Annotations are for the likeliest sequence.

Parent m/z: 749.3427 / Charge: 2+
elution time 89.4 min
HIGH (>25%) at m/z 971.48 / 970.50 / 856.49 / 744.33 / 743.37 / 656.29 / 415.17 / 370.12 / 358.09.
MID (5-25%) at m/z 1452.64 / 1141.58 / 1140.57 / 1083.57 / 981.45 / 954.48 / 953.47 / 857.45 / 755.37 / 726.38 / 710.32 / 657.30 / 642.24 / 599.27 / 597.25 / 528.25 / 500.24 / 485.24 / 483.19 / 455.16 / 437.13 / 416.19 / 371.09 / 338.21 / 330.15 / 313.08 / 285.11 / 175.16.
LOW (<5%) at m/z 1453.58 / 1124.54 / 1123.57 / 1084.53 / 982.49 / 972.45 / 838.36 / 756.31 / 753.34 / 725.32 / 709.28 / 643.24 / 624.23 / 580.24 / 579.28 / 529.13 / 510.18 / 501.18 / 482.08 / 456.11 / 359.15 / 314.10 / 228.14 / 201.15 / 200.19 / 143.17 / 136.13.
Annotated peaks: 175.16 -> y1 +R, 338.21 -> y2 +Y, 485.24 -> y3 +F, 599.27 -> y4 +N, 656.29 -> y5 +G, 743.37 -> y6 +S, 856.49 -> y7 +I, 970.50 -> y8 +N, 1083.57 -> y9 +I, 1140.57 -> y10 +G, 358.09 -> b2 +C(+125.05)E, 415.17 -> b3 +G, 528.25 -> b4 +I, 642.24 -> b5 +N, 755.37 -> b6 +I, 725.32 -> y6-H2O, 726.38 -> y6-NH3, 838.36 -> y7-H2O, 953.47 -> y8-NH3, 1123.57 -> y10-NH3, 510.18 -> b4-H2O, 624.23 -> b5-H2O, 201.15 -> a1, 330.15 -> a2, 500.24 -> a4, 136.13 -> Y immonium, 359.15 -> b2 iso1, 416.19 -> b3 iso1, 529.13 -> b4 iso1, 643.24 -> b5 iso1, 657.30 -> y5 iso1, 744.33 -> y6 iso1, 756.31 -> b6 iso1, 857.45 -> y7 iso1, 954.48 -> y8-NH3 iso1, 971.48 -> y8 iso1, 1084.53 -> y9 iso1, 1124.54 -> y10-NH3 iso1, 1141.58 -> y10 iso1
Candidates, best first:
1) C(+125.05)EGINISGNFYR, firm, 99%
Molecular formula: C65H96N18O21S
Precursor error: -0.6 ppm
Cleavages seen: 10 of 11
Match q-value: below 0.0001
Measured neutral mass: 1496.671 Da
Residues the ladder does not order: C1-E2

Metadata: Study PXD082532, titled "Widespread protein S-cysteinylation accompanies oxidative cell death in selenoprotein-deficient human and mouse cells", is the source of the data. The study covers Homo sapiens and Mus musculus. In situ TCA precipitation, lysis with NEM thiol blocking, acetone re-precipitation, in-gel trypsin digestion; C18 nanoLC 130-min gradient, Orbitrap Fusion Lumos with FAIMS (-40/-55/-70 V), DDA with HCD and ion-trap MS2. Sample conditions: extract: in-gel tryptic digest. Proteins were cut into peptides with trypsin. Run on Orbitrap Fusion Lumos, fragmented with HCD. Fragments were measured at unit resolution, so match them within 0.5 m/z.